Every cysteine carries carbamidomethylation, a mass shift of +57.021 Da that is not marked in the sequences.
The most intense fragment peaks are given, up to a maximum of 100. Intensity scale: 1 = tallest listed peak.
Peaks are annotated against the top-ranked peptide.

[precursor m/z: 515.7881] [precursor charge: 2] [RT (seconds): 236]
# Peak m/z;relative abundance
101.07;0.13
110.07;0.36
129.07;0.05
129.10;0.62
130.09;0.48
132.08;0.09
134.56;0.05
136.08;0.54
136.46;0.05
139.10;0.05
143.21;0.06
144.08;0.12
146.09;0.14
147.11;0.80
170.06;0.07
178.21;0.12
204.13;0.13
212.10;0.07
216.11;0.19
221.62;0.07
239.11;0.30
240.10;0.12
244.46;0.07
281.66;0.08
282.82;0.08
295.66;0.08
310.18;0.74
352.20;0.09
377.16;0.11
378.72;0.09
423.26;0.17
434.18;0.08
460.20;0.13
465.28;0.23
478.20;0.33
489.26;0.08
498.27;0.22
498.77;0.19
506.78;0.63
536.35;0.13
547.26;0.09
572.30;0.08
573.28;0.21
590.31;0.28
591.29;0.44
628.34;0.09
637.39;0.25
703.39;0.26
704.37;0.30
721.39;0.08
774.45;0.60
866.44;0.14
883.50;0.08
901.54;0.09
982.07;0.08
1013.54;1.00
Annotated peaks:
147.11: y1
310.18: y2
506.78: prec-H2O(2+)
129.10: y1-H2O
774.45: y6
136.08: imm(Y)
130.09: y1-NH3
591.29: b5-NH3
110.07: imm(H)
478.20: b4-NH3
239.11: b2-H2O
704.37: b6-NH3
590.31: b5-H2O
703.39: b6-H2O
637.39: y5
465.28: HTLL internal
423.26: y3
101.07: a1
536.35: y4
240.10: b2-NH3
377.16: b3-NH3
352.20: b6-H2O(2+)
378.72: y6-H2O(2+)
295.66: b5-H2O(2+)
721.39: b6
Putative IDs: {"QQHTLLYK": "confident, 99%"}
Backbone bonds with an ion: 6 of 7 | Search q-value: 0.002 | Order not shown by the fragments: none

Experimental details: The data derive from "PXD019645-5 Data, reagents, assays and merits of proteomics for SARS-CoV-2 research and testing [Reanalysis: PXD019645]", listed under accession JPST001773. Digestion: trypsin. Instrument of acquisition: Orbitrap Fusion Lumos.